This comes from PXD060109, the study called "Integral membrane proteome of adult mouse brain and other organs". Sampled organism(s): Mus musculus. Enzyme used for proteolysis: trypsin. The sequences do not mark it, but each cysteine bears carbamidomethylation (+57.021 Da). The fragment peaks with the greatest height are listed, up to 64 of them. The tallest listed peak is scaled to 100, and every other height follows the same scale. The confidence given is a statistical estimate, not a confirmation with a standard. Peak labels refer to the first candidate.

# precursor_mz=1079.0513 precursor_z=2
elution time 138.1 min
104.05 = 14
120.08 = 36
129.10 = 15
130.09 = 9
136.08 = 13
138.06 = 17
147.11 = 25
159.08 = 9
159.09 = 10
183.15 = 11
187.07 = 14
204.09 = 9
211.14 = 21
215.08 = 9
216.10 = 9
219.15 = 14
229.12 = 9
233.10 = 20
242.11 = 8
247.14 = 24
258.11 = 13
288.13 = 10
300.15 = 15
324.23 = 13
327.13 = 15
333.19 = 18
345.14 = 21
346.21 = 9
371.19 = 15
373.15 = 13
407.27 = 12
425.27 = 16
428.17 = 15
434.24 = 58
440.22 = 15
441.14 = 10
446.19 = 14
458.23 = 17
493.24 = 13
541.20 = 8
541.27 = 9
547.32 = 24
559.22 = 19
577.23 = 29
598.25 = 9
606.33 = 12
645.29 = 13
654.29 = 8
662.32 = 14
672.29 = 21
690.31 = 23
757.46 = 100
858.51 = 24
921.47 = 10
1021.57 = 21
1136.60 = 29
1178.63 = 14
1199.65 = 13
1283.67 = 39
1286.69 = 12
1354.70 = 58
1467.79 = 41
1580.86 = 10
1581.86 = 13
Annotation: 147.11 = y1 +K, 333.19 = y2 +W, 434.24 = y3 +T, 547.32 = y4 +I, 757.46 = y6 +PL, 858.51 = y7 +T, 1021.57 = y8 +Y, 1136.60 = y9 +D, 1283.67 = y10 +F, 1354.70 = y11 +A, 1467.79 = y12 +I, 1580.86 = y13 +I, 233.10 = b2 +MT, 577.23 = b6, 690.31 = b7 +I, 129.10 = y1-H2O, 130.09 = y1-NH3, 215.08 = b2-H2O, 373.15 = b4-H2O, 559.22 = b6-H2O, 672.29 = b7-H2O, 662.32 = a7, 159.08 = SA internal, 183.15 = PL-CO internal, 187.07 = GE internal, 211.14 = PL internal, 216.10 = SAG internal, 258.11 = AGE internal, 288.13 = TW internal, 300.15 = GEI internal, 324.23 = PLI internal, 345.14 = SAGE internal, 371.19 = AGEI internal, 425.27 = TPLI internal, 104.05 = immonium M, 120.08 = immonium F, 136.08 = immonium Y, 159.09 = immonium W, 1581.86 = y13 isotope
Sequence: MTSAGEIIAFDYTPLITWK
ID confidence: 99%
PTMs: none
Elemental formula: C101H153N21O29S
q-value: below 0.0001
Protein: Solute carrier family 13 member 1 (Slc13a1, Q9JHI4)
Residues: 406-424
Taxon: Mus musculus